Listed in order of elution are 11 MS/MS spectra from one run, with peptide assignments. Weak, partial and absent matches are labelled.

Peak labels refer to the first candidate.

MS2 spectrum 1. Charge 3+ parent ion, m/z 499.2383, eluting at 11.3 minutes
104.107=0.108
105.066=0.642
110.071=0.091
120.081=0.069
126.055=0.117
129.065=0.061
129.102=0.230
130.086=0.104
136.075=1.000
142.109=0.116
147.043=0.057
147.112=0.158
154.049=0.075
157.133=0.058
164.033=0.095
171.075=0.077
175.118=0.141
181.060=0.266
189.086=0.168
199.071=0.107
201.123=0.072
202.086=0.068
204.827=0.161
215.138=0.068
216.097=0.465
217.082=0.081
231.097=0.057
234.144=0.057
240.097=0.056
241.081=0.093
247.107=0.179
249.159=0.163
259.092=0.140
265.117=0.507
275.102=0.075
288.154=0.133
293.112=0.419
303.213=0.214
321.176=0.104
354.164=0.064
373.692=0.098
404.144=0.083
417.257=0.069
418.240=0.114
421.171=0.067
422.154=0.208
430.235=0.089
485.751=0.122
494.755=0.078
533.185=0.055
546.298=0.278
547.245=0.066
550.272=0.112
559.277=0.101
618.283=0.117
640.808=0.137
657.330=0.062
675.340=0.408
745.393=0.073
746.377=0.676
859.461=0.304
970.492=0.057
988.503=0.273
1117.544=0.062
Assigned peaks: y1 +K 147.112 | y2 +R 303.213 | y3 +N[+0.9840] 418.240 | y4 +Q 546.298 | y5 +E 675.340 | y6 +A 746.377 | y6²⁺ 373.692 | y7 +L 859.461 | y7²⁺ 430.235 | y8 +Q[+0.9840] 988.503 | y8²⁺ 494.755 | y9 +E 1117.544 | y9²⁺ 559.277 | y10²⁺ +Y 640.808 | b2 +SQ 216.097 | y1-H2O 129.102 | y1-NH3 130.086 | y5-H2O 657.330 | y8-H2O 970.492 | y8-H2O²⁺ 485.751 | y9-H2O²⁺ 550.272 | b2-NH3 199.071 | internal-EQ[+0.9840]-CO 231.097 | internal-EQ[+0.9840]-H2O 241.081 | internal-EQ[+0.9840] 259.092 | internal-YE-CO 265.117 | internal-YE-H2O 275.102 | internal-YE 293.112 | internal-YEQ[+0.9840]-H2O 404.144 | internal-QYE 421.171 | internal-YEQ[+0.9840] 422.154 | imm Y 136.075
Top hit: SQYEQ[+0.9840]LAEQN[+0.9840]RK [medium] / SQYEQ[+0.9840]LAEQ[+0.9840]NRK [very low]
The doubt is over which residue is modified.
Species: Homo sapiens

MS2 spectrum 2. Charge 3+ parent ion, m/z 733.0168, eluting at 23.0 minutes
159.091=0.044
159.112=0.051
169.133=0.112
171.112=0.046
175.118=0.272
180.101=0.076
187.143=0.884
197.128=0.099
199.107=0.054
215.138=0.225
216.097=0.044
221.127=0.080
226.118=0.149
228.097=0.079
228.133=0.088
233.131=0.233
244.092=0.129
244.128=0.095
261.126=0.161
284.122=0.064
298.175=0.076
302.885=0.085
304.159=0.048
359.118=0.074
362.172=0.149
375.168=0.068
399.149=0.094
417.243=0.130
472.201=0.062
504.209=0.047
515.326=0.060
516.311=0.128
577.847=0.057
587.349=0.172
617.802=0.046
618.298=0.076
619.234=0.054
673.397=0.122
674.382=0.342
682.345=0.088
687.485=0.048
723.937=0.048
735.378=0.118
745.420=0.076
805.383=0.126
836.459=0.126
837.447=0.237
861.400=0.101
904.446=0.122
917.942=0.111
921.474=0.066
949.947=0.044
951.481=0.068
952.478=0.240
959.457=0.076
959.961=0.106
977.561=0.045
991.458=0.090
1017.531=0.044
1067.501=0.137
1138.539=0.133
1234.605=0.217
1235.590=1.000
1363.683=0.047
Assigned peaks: y1 +R 175.118 | y2 +Q[+0.9840] 304.159 | y3 +L 417.243 | y4 +V 516.311 | y5 +A 587.349 | y6 +S 674.382 | y7 +Y 837.447 | y8 +D 952.478 | y9 +D 1067.501 | y10 +A 1138.539 | y11 +P 1235.590 | y11²⁺ 618.298 | y12 +K 1363.683 | y12²⁺ 682.345 | y15²⁺ +NED 861.400 | y16²⁺ +L 917.942 | y17²⁺ +M[+15.9949] 991.458 | b2 +TL 215.138 | b3 +M[+15.9949] 362.172 | y17-CH4SO²⁺ 959.457 | b2-H2O 197.128 | b3-CH4SO 298.175 | a2 187.143 | internal-AV 171.112 | internal-NE-CO 216.097 | internal-LN 228.133 | internal-LM[+15.9949]-CO 233.131 | internal-NE 244.092 | internal-DK 244.128 | internal-LM[+15.9949] 261.126 | internal-PAD 284.122 | internal-NED 359.118 | internal-M[+15.9949]LN 375.168 | internal-PADD 399.149 | internal-LNED 472.201 | internal-M[+15.9949]LNE 504.209 | y17-CH4SO²⁺ iso1 959.961
Top hit: TLM[+15.9949]LNEDKPADDYSAVLQ[+0.9840]R isolated at M+1 [fairly high]
Mods: oxidation on M3 and deamidation on Q18
Calculated monoisotopic mass: 2195.0416 Da
Bonds covered: 15 of 18
Species: Mus musculus
Order taken from the database: T1-L2, N5-D7

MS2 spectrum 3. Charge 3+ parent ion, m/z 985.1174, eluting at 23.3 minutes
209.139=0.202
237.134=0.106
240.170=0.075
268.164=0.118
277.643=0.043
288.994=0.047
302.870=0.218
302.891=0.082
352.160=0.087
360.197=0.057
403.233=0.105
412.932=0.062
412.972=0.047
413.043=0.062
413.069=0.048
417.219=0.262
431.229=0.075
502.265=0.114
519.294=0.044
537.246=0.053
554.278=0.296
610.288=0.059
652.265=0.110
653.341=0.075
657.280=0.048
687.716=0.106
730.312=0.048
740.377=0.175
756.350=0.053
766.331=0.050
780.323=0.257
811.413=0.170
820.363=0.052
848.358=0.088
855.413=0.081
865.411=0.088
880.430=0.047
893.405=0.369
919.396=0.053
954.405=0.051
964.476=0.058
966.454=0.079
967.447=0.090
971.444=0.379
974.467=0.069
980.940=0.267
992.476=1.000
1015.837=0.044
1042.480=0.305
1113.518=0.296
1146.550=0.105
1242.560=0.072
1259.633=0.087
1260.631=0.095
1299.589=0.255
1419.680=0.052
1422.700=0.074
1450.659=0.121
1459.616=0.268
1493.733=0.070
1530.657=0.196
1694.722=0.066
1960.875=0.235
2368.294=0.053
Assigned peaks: y3 +ANR 360.197 | y4 +G 417.219 | y5 +H 554.278 | y5²⁺ 277.643 | y6 +V 653.341 | y7 +S 740.377 | y8 +A 811.413 | y9 +C[+57.0215] 971.444 | y10 +A 1042.480 | y11 +A 1113.518 | y12 +E 1242.560 | y13 +G 1299.589 | y14 +C[+57.0215] 1459.616 | y14²⁺ 730.312 | y15 +A 1530.657 | y19 1960.875 | y19²⁺ 980.940 | b2 +HV 237.134 | b3 +N[+0.9840] 352.160 | b6 +GQD 652.265 | b7 +Q 780.323 | b8 +I 893.405 | b9 +V 992.476 | b11 +PG 1146.550 | b12 +L 1259.633 | b13 +Y 1422.700 | b14 +A 1493.733 | b9-H2O 974.467 | a2 209.139 | a8 865.411 | a9 964.476 | internal-PGL 268.164 | internal-PGLY 431.229 | internal-PGLYA 502.265 | b12 iso1 1260.631
Top hit: HVN[+0.9840]GQDQIVPGLYAC[+57.0215]GEAAC[+57.0215]ASVHGANR isolated at M+1 [fairly high]
Mods: deamidation on N3, carbamidomethylation on C15 and carbamidomethylation on C20
Calculated monoisotopic mass: 2951.3403 Da
Bonds covered: 21 of 27
Species: Mus musculus
Order taken from the database: H1-V2, G4-D6, P10-G11, A26-R28

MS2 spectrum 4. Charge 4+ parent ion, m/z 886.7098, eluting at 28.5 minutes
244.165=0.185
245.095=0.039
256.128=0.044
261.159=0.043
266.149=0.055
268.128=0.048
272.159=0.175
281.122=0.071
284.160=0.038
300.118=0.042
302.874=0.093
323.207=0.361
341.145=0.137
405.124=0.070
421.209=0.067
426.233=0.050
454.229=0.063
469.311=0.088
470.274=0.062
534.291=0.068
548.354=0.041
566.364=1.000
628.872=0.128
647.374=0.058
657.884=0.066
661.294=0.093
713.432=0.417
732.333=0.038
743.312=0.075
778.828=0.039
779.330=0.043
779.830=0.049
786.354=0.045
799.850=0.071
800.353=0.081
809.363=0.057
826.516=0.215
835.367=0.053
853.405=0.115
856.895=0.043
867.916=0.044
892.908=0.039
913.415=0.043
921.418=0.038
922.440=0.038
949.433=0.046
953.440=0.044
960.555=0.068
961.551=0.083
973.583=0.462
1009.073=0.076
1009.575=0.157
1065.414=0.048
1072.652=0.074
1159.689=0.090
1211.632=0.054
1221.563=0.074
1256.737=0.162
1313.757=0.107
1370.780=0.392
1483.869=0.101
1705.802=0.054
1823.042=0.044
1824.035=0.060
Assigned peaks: y2 +PK 244.165 | y4 +PK 469.311 | y5 +P 566.364 | y6 +F 713.432 | y7 +L 826.516 | y8 +F 973.583 | y9 +V 1072.652 | y10 +S 1159.689 | y11 +P 1256.737 | y11²⁺ 628.872 | y12 +G 1313.757 | y13 +G 1370.780 | y14 +L 1483.869 | b14-NH3²⁺ 799.850 | b15-NH3²⁺ 835.367 | internal-FL 261.159 | internal-PAP 266.149 | internal-PSV 284.160 | internal-PPK 323.207 | internal-FPPK 470.274 | b14-NH3²⁺ iso1 800.353
Top hit: RVESKYGPPC[+57.0215]PSC[+57.0215]PAPEFLGGPSVFLFPPKPK isolated at M+1 [fairly high]
Mods: carbamidomethylation on C10 and carbamidomethylation on C13
Calculated monoisotopic mass: 3541.7890 Da
Bonds covered: 12 of 31
Species: Mus musculus
Order taken from the database: R1-F18, P29-K30, P31-K32

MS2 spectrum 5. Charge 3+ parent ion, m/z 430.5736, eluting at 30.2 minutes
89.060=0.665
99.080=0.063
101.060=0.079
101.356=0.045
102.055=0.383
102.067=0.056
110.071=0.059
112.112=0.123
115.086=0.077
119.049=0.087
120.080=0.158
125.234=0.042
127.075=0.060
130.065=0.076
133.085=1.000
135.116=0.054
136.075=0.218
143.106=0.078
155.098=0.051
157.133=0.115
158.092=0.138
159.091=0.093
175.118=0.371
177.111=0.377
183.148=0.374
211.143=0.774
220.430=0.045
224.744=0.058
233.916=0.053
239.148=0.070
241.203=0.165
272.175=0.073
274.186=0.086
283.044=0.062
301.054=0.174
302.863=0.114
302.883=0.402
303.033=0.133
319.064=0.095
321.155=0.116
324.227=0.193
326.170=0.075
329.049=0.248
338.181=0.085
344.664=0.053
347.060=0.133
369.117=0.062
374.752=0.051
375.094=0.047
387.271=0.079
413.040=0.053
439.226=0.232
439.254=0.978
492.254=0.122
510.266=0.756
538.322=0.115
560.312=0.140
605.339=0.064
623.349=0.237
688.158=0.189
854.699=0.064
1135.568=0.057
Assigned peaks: y1 +R 175.118 | y2 +Y 338.181 | y3 +T 439.226 | y4 +A 510.266 | y5 +I 623.349 | b2 +[+26.0157]-LA 211.143 | b3 +L 324.227 | b4 +D 439.254 | b5 +V 538.322 | y1-NH3 158.092 | y2-NH3 321.155 | y4-H2O 492.254 | y5-H2O 605.339 | a1 112.112 | a2 183.148 | imm E 102.055 | imm Y 136.075
Top hit: [+26.0157]-LALDVEIATYR [fairly high]
Mods: an acetaldehyde adduct on the N-terminus
Calculated monoisotopic mass: 1288.7027 Da
Error: -2.9 ppm
Bonds covered: 9 of 10
Order taken from the database: L1-A2

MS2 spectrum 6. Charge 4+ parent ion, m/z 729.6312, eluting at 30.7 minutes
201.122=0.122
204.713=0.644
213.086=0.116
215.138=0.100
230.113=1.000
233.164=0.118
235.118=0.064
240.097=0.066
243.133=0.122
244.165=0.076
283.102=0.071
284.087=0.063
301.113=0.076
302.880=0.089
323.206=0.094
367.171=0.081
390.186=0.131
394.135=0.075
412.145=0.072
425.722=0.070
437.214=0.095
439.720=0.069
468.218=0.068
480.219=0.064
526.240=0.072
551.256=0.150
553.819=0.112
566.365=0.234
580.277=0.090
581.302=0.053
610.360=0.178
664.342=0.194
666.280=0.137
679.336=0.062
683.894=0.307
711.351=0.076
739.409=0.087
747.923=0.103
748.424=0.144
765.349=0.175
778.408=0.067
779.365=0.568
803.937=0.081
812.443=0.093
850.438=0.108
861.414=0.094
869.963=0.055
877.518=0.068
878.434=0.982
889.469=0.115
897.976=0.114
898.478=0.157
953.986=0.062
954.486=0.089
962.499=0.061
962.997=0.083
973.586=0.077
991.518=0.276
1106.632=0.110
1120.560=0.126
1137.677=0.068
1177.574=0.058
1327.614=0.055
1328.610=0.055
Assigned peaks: y2 +PK 244.165 | y10 1106.632 | y10²⁺ 553.819 | y11²⁺ +I 610.360 | y12²⁺ +F 683.894 | y13²⁺ +Q 747.923 | y14²⁺ +E 812.443 | y16²⁺ +GN 897.976 | y17²⁺ +E 962.499 | b4 437.214 | b5 +N 551.256 | b6 +I 664.342 | b7 +N[+0.9840] 779.365 | b7²⁺ 390.186 | b8 +V 878.434 | b8²⁺ 439.720 | b9 +L 991.518 | b10 +E 1120.560 | b11 +G 1177.574 | y13-NH3²⁺ 739.409 | y14-NH3²⁺ 803.937 | y16-NH3²⁺ 889.469 | y17-NH3²⁺ 953.986 | b8-NH3 861.414 | a8 850.438 | internal-LE-CO 215.138 | internal-HP 235.118 | internal-LE 243.133 | internal-EGN-H2O 283.102 | internal-EGN 301.113 | internal-HNIN[+0.9840] 480.219 | y13²⁺ iso1 748.424 | y16²⁺ iso1 898.478 | y17-NH3²⁺ iso1 954.486 | y17²⁺ iso1 962.997
Top hit: LGEHNIN[+0.9840]VLEGNEQFIDAANIIKHPK isolated at M+1 [fairly high]
Mods: deamidation on N7
Calculated monoisotopic mass: 2913.4985 Da
Bonds covered: 14 of 25
Species: Mus musculus
Order taken from the database: L1-H4, D17-H24, P25-K26

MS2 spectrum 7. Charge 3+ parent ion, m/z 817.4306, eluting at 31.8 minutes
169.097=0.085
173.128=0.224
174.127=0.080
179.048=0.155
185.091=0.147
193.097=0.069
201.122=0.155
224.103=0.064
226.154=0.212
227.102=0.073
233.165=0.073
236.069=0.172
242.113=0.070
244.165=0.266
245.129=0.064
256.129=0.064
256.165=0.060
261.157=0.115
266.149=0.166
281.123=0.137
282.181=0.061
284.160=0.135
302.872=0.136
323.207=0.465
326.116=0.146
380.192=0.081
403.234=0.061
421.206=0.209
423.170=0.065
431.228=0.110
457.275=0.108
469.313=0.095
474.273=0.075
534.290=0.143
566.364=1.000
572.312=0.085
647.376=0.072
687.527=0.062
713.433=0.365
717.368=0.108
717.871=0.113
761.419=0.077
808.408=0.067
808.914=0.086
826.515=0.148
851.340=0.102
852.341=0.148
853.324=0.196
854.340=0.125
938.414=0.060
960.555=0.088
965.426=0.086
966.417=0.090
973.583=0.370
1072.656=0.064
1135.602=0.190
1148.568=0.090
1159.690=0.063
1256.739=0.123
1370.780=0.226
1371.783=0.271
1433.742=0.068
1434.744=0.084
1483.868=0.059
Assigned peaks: y2 +PK 244.165 | y4 +PK 469.313 | y5 +P 566.364 | y6 +F 713.433 | y7 +I 826.515 | y8 +F 973.583 | y9 +V 1072.656 | y10 +S 1159.690 | y11 +P 1256.739 | y13 +GG 1370.780 | y14 +L 1483.868 | b3 +PGS 242.113 | b9 854.340 | y2-H2O 226.154 | b3-H2O 224.103 | internal-PSV-H2O 266.149 | internal-PSV 284.160 | internal-PPK 323.207 | internal-PSVF 431.228 | y13 iso1 1371.783
Top hit: PGSSC[+57.0215]PPGNILGGPSVFIFPPKPK [high]
Mods: carbamidomethylation on C5
Calculated monoisotopic mass: 2449.2828 Da
Error: -5.2 ppm
Bonds covered: 13 of 23
Order taken from the database: P1-S3, S4-N9, P21-K22, P23-K24

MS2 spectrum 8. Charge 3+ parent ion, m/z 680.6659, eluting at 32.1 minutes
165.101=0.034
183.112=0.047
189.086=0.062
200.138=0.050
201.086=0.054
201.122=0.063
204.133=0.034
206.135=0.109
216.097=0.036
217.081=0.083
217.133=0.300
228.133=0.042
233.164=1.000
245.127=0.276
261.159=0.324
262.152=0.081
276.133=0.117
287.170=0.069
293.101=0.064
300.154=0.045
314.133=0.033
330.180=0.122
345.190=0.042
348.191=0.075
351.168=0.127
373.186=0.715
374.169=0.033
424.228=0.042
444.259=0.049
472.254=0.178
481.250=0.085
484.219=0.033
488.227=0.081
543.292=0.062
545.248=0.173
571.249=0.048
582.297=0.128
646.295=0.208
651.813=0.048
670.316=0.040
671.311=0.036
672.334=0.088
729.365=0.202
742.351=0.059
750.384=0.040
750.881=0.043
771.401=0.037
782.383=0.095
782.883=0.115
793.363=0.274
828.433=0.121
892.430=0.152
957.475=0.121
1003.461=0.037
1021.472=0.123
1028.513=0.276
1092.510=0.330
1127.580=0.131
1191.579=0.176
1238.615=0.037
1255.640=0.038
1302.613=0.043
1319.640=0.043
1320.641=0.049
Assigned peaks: y2 +GK 204.133 | y3 +M[+15.9949] 351.168 | y4 +H 488.227 | y5 +G 545.248 | y6 +T 646.295 | y7 +F 793.363 | y8 +V 892.430 | y9 +E 1021.472 | y10 +A 1092.510 | y11 +V 1191.579 | y12 +Q 1319.640 | y14²⁺ +PF 782.383 | b2 +FL 261.159 | b3 +S 348.191 | y3-CH4SO 287.170 | y4-CH4SO 424.228 | y5-CH4SO 481.250 | y6-CH4SO 582.297 | y7-CH4SO 729.365 | y8-CH4SO 828.433 | y9-CH4SO 957.475 | y9-H2O 1003.461 | y10-CH4SO 1028.513 | y11-CH4SO 1127.580 | y12-CH4SO 1255.640 | y12-NH3 1302.613 | y12-NH3²⁺ 651.813 | y14-CH4SO²⁺ 750.384 | b3-H2O 330.180 | a2 233.164 | internal-LS-H2O 183.112 | internal-SQ[+0.9840]-CO 189.086 | internal-QV-CO 200.138 | internal-AE 201.086 | internal-LS 201.122 | internal-SQ[+0.9840] 217.081 | internal-PF-CO 217.133 | internal-QV 228.133 | internal-PF 245.127 | internal-FQ 276.133 | internal-VAE 300.154 | internal-SQ[+0.9840]P 314.133 | internal-PFQ 373.186 | internal-Q[+0.9840]PF 374.169 | internal-PFQV 472.254 | internal-PFQVA 543.292 | internal-PFQVAE 672.334 | y14-CH4SO²⁺ iso1 750.881 | y14²⁺ iso1 782.883 | y12 iso1 1320.641
Top hit: FLSQ[+0.9840]PFQVAEVFTGHM[+15.9949]GK [medium] / FLSQPFQVAEVFTGHM[+15.9949]GK isolated at M+1 [very low] / FLSQPFQ[+0.9840]VAEVFTGHM[+15.9949]GK [very low]
Species: Mus musculus

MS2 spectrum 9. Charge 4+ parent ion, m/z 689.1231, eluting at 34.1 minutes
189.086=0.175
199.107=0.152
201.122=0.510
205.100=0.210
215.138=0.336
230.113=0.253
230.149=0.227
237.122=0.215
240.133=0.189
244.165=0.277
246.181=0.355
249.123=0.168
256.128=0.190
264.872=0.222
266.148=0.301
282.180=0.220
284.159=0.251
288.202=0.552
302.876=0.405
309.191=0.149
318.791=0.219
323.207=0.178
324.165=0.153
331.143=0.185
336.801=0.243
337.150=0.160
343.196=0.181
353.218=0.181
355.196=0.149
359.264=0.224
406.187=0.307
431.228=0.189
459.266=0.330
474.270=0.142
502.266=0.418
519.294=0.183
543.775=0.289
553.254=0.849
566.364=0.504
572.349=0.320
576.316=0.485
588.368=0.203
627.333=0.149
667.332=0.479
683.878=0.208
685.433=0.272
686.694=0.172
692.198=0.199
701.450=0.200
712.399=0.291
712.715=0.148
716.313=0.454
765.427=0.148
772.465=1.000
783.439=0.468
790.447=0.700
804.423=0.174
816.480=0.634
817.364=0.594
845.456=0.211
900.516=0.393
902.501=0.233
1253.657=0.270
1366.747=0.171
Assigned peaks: y2 +IR 288.202 | y4 +GN 459.266 | y5 +L 572.349 | y6 +L 685.433 | y7 +S 772.465 | y8 +Q 900.516 | y9²⁺ +H 519.294 | y11 +SQ[+0.9840] 1253.657 | y11²⁺ 627.333 | y12 +I 1366.747 | y12²⁺ 683.878 | y15²⁺ +SHV 845.456 | b2 +IT 215.138 | b7 804.423 | internal-SHV 324.165
Top hit: ITKFENAFLSHVISQ[+0.9840]HQSLLGNIR [fairly high]
Mods: deamidation on Q15
Calculated monoisotopic mass: 2752.4660 Da
Error: -1.0 ppm
Bonds covered: 12 of 23
Species: Mus musculus
Order taken from the database: I1-T2, K3-A7, F8-L9, S10-V12, S14-Q15, G21-N22, I23-R24

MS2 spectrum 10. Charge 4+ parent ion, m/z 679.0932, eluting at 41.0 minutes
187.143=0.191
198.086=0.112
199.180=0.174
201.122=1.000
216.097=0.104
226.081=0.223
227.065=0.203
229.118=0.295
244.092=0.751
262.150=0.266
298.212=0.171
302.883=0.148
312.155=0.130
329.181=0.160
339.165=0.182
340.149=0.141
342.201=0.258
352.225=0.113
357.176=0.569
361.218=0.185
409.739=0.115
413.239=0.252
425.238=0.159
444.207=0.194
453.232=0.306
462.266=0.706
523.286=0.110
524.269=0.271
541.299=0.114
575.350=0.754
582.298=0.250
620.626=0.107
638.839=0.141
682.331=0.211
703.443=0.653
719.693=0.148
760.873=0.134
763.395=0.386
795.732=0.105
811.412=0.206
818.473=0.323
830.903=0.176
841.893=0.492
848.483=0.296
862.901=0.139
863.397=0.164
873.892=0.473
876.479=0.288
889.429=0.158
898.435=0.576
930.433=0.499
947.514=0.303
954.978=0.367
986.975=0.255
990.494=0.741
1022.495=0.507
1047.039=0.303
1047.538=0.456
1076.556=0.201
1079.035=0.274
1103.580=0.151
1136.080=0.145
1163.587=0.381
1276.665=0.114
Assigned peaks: y2 +SR 262.150 | y3 +V 361.218 | y4 +T 462.266 | y5 +L 575.350 | y6 +K 703.443 | y6²⁺ 352.225 | y7 +D 818.473 | y7²⁺ 409.739 | y8 +E 947.514 | y9 +E 1076.556 | y10 +S 1163.587 | y10²⁺ 582.298 | y11 +L 1276.665 | y11²⁺ 638.839 | y15²⁺ 873.892 | y16²⁺ +L 930.433 | y16³⁺ 620.626 | y17²⁺ +I 986.975 | y18²⁺ +A 1022.495 | y19²⁺ +I 1079.035 | y19³⁺ 719.693 | y21³⁺ +DI 795.732 | b2 +SL 201.122 | b3 +Q 329.181 | b4 +D 444.207 | y15-CH4SO²⁺ 841.893 | y16-CH4SO²⁺ 898.435 | y17-CH4SO²⁺ 954.978 | y18-CH4SO²⁺ 990.494 | y19-CH4SO²⁺ 1047.039 | b3-NH3 312.155 | internal-QD-CO 216.097 | internal-DI 229.118 | internal-QD 244.092 | internal-IIA 298.212 | internal-DII 342.201 | internal-LQD 357.176 | internal-DIIA 413.239 | y19-CH4SO²⁺ iso1 1047.538
Top hit: SLQDIIAILGM[+15.9949]DELSEEDKLTVSR with a sodium ion in place of a proton (+21.982 Da); the site is not settled [fairly high]
Species: Mus musculus

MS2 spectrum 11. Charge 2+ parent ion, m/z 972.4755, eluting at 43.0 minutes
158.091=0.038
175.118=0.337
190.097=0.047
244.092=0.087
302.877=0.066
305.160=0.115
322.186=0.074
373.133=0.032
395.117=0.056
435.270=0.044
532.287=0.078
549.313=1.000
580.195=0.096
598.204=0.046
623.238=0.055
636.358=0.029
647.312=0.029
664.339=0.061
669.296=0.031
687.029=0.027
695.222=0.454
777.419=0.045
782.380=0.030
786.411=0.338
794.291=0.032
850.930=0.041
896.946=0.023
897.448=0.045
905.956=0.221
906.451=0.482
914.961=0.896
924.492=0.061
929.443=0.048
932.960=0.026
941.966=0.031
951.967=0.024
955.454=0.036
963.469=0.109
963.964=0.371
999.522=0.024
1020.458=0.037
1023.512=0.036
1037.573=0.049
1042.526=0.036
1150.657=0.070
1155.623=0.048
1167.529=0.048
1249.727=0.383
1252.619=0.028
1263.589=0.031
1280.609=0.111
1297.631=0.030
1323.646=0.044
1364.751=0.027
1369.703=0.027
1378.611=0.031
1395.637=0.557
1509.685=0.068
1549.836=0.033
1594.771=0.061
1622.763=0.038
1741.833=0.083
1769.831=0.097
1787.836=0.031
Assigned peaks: y1 +R 175.118 | y2 +F 322.186 | y3 +I 435.270 | y4 +N 549.313 | y5 +D 664.339 | y6 +I 777.419 | y7 +F 924.492 | y8 +L 1037.573 | y9 +L 1150.657 | y10 +V 1249.727 | y11 +D 1364.751 | y13 +GQ 1549.836 | y14²⁺ +E[+21.9819] 850.930 | y15²⁺ +Q 914.961 | b2 +DQ 244.092 | b3 +E[+21.9819] 395.117 | b5 +GQ 580.195 | b6 +D 695.222 | b7 +V 794.291 | b9 +LL 1020.458 | b10 +F 1167.529 | b11 +I 1280.609 | b12 +D 1395.637 | b13 +N 1509.685 | b14 +I 1622.763 | b15 +F 1769.831 | y1-NH3 158.091 | y2-NH3 305.160 | y4-NH3 532.287 | y5-NH3 647.312 | y15-H2O²⁺ 905.956 | y15-NH3²⁺ 906.451 | b11-NH3 1263.589 | b12-NH3 1378.611 | a11 1252.619 | a14 1594.771 | a15 1741.833 | precursor-H2O²⁺ 963.469 | precursor-NH3²⁺ 963.964
Top hit: DQEGQDVLLFIDNIFR and a sodium ion in place of a proton (+21.982 Da), position not fixed by the fragments [fairly high]
Species: Mus musculus

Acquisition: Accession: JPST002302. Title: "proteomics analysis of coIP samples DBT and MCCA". Material from Mus musculus was analysed. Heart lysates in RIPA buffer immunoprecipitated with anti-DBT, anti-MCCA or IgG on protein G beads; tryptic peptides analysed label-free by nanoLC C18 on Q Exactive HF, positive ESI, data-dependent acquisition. Conditions of this sample: treatment: anti-DBT antibody pull-down. The protein sample was treated with trypsin for digestion. Fragment ions were generated by HCD.